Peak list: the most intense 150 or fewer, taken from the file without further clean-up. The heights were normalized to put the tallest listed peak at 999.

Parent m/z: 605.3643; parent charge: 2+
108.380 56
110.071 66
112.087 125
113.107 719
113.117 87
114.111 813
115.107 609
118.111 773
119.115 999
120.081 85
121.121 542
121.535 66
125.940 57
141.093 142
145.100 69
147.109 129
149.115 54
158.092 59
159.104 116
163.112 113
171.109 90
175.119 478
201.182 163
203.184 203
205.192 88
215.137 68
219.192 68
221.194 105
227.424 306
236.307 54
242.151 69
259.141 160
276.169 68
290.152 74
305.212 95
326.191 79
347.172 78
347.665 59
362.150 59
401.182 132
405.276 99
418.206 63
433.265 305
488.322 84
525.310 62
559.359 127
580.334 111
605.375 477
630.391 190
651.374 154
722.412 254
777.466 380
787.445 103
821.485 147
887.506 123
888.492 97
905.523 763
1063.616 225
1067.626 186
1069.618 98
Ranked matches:
  (+304.21)-QFAAVLTR (confidence 99%)
Calculated mass: 1208.7184 Da
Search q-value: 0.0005
Measured neutral mass: 1208.714 Da
Residues whose order the peaks leave open: none
Ions assigned: imm(R-17) (112.087) | reporter ion (113.107) | reporter ion (113.117) | reporter ion (114.111) | reporter ion (115.107) | reporter ion (118.111) | reporter ion (119.115) | reporter ion (121.121) | y1-17 (158.092) | y1 (175.119) | int AAV (242.151) | y2-17 (259.141) | y2 (276.169) | int FAA (290.152) | whole tag (305.212) | a1 (405.276) | b1 (433.265) | y4 (488.322) | y5 (559.359) | b2 (580.334) | y6 (630.391) | b3 (651.374) | b4 (722.412) | y7 (777.466) | b5 (821.485)

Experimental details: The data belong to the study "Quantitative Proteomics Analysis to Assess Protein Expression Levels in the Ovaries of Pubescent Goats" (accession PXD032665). Source species: Capra hircus. Conditions of this sample: strain: Anhui white goat; material: ovary; itraq mix: prepubertal and pubertal ovaries. Enzymatic digestion was performed using trypsin. Acquired on Q Exactive HF.